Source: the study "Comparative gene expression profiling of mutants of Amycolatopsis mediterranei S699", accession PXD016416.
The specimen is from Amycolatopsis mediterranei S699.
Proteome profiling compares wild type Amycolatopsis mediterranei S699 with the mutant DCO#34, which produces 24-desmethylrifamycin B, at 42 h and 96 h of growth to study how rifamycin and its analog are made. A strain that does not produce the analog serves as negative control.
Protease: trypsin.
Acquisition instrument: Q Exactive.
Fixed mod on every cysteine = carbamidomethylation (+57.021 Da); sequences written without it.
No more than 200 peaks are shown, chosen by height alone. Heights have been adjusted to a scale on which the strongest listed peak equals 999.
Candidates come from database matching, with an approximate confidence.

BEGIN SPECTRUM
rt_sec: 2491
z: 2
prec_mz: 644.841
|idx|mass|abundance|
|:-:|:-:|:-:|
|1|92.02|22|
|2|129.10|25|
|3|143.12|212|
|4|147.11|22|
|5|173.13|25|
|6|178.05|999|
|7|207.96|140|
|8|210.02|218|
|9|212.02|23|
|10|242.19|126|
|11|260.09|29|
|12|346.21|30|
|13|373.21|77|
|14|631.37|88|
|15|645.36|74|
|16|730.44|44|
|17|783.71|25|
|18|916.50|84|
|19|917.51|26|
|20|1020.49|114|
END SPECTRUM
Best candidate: GDSLDAVTALAQK
Certainty: probable, 90%
Modifications: none; Calculated monoisotopic mass: 1287.6670 Da; Backbone bonds with an ion: 6 of 12; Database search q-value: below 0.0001; Residues the ladder does not order: G1-S3, D5-A6, T8-L10, A11-Q12
Ions assigned: {"147.11": "y1 +K", "346.21": "y3 +AQ", "631.37": "y6 +TAL", "730.44": "y7 +V", "916.50": "y9 +DA", "260.09": "b3 +GDS", "129.10": "y1-H2O"}